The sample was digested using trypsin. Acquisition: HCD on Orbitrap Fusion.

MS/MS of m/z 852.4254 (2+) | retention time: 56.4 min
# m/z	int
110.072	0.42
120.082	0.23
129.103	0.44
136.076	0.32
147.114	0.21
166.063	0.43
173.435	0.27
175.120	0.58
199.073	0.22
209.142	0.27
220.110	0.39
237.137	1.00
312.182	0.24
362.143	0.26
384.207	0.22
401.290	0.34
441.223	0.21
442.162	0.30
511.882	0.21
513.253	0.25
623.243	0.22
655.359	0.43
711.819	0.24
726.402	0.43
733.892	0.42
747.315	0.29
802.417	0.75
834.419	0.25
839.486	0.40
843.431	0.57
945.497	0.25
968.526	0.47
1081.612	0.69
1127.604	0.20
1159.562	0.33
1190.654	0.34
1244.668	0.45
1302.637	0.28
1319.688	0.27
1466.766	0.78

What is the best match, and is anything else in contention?
* EDSQYLELATLEHR 99%

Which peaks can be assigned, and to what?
{"110.072": "immonium H", "136.076": "immonium Y", "175.120": "y1", "312.182": "y2", "441.223": "y3", "442.162": "b4-H2O", "623.243": "b5", "655.359": "y5", "726.402": "y6", "839.486": "y7", "843.431": "precursor-H2O 2+", "968.526": "y8", "1081.612": "y9", "1244.668": "y10"}

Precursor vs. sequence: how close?
The expected m/z is 852.4154, making the error +11.7 ppm.

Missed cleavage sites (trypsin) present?
No missed cleavages.

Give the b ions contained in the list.
b5.